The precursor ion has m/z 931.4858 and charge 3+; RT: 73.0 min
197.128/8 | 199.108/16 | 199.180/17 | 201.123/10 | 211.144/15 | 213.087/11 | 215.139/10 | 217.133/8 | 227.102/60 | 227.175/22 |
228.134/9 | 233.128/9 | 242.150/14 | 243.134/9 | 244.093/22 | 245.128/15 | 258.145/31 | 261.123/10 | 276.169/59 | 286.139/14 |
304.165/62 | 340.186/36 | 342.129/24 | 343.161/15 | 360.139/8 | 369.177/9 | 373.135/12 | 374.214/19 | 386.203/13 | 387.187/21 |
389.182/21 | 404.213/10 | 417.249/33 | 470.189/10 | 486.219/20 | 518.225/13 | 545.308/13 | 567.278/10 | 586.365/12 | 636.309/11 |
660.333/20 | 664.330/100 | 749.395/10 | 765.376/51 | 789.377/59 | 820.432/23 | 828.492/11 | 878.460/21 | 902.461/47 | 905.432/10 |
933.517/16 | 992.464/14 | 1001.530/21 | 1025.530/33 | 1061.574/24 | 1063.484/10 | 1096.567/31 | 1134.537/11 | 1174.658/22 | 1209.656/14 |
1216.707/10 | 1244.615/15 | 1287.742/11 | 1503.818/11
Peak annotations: 404.213 y(3) +QEK | 567.278 y(4) +Y | 664.330 y(5) +P | 765.376 y(6) +T | 878.460 y(7) +L | 1025.530 y(8) +F | 1096.567 y(9) +A | 1209.656 y(10) +L | 304.165 b(2) +(+57.02)-VF | 417.249 b(3) +I | 545.308 b(4) +Q | 660.333 b(5) +D | 789.377 b(6) +E | 902.461 b(7) +I | 1001.530 b(8) +V | 1244.615 b(10) +QD | 258.145 y(2)-H2O | 386.203 y(3)-H2O | 387.187 y(3)-NH3 | 276.169 a(2) | 197.128 internal-LT-H2O | 199.108 internal-TP | 199.180 internal-LL-CO | 213.087 internal-DP | 215.139 internal-LT | 227.102 internal-PE | 227.175 internal-LL | 228.134 internal-VQ | 233.128 internal-PY-CO | 242.150 internal-IQ | 243.134 internal-EI | 244.093 internal-QD | 261.123 internal-PY | 340.186 internal-PEL | 342.129 internal-DPE | 343.161 internal-VQD | 373.135 internal-QDE | 389.182 internal-PYQ | 470.189 internal-QDPE | 486.219 internal-IQDE | 518.225 internal-PYQE
Potential peptides:
#1 (+57.02)-VFIQDEIVQDPELLAFLTPYQEK (75%)

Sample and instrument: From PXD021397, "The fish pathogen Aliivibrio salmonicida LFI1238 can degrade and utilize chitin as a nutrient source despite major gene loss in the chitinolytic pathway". Sample source (organism): Aliivibrio salmonicida LFI1238. The study tests whether the fish pathogen Aliivibrio salmonicida LFI1238 can degrade and use chitin despite gene decay in its chitinolytic pathway. Proteomics was done on cultures grown on beta-chitin as the sole carbon source, split into supernatant, cell pellet and substrate-bound fractions, to detect the chitinase and lytic polysaccharide monooxygenases. The sample: strain: LFI1238; medium: minimal medium with 1% beta-chitin as sole carbon source; time: mid-exponential phase. Cleavage enzyme: trypsin. Spectra were acquired by HCD fragmentation; the instrument was Q Exactive.